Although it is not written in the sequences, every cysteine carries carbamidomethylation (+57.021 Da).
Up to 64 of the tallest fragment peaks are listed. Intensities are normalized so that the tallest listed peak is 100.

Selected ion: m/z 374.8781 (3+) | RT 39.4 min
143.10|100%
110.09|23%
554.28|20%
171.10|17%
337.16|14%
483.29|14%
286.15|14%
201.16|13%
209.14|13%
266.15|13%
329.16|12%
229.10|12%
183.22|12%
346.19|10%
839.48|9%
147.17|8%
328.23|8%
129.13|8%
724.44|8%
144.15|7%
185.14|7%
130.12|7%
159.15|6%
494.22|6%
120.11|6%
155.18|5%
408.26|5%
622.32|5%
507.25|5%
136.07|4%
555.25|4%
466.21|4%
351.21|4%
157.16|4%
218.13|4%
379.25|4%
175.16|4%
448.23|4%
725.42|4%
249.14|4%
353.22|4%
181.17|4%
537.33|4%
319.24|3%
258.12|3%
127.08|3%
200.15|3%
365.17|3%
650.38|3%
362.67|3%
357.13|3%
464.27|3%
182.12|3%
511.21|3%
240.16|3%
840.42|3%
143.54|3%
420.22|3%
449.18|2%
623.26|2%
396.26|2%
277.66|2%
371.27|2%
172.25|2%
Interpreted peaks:
147.17 → y1 +K
218.13 → y2 +A
346.19 → y3 +Q
483.29 → y4 +H
554.28 → y5 +A
277.66 → y5^2
724.44 → y7 +GI
839.48 → y8 +D
420.22 → y8^2
171.10 → b2 +AV
229.10 → b5^2 +LDG
129.13 → y1-H2O
201.16 → y2-NH3
328.23 → y3-H2O
329.16 → y3-NH3
466.21 → y4-NH3
266.15 → b3-H2O
143.10 → a2
110.09 → imm(H)
555.25 → y5 iso1
725.42 → y7 iso1
840.42 → y8 iso1
Best hit: AVLDGIAHQAK
Confidence in the match: secure
Molecular formula: C49H83N15O15
Theoretical neutral mass: 1121.6193 Da
Share of listed intensity explained: 60%
Cleavages seen: 9 of 10
Protein match: glycerol kinase (AB1Y20_011420, A0AB34IQ28)
Position in protein: 411-421
Neutral mass: 1121.612 Da

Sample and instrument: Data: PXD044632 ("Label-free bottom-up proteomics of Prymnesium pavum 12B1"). Origin (species): Prymnesium parvum. Recorded for this sample: strain: 12B1; material: lyophilized cell pellet; extract: tryptic peptides (urea/SDS lysate). The peptides come from proteins digested with trypsin. Mass spectrometer Orbitrap Fusion, fragmentation HCD. Fragment masses are of low resolution, good to about 0.5 m/z.